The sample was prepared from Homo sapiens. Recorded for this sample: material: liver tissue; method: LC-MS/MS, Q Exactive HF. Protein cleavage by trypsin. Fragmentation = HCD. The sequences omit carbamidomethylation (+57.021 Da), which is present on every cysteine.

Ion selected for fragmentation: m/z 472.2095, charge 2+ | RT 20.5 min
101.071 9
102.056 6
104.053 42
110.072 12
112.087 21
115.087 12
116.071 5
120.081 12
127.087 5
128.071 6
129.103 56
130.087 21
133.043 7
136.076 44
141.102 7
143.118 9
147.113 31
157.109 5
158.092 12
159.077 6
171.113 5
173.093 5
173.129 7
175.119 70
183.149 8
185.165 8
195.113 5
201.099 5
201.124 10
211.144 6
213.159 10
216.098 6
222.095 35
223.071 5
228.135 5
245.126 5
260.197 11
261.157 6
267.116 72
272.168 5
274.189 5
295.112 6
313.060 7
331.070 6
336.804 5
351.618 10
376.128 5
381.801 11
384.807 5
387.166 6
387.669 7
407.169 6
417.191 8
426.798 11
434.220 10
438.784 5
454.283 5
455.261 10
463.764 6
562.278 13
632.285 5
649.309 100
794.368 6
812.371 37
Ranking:
* MYSQCVR - very high
Mods: only the fixed ones | Formula: C38H62N12O12S2 | Calculated mass: 942.4052 Da | Precursor mass error: -0.8 ppm | Share of listed intensity explained: 53% | From protein: Androgen receptor (AR, P10275)
What each peak is: 101.07 (imm. Q), 104.05 (imm. M), 112.09 (imm. R-NH3), 133.04 (imm. C(cam)), 136.08 (imm. Y), 157.11 (y1-H2O), 158.09 (y1-NH3), 175.12 (y1), 216.10 (internal SQ), 267.12 (a2), 274.19 (y2), 295.11 (b2), 376.13 (internal SQC), 417.19 (y3-NH3), 434.22 (y3), 562.28 (y4), 632.29 (y5-NH3), 649.31 (y5), 794.37 (y6-H2O), 812.37 (y6)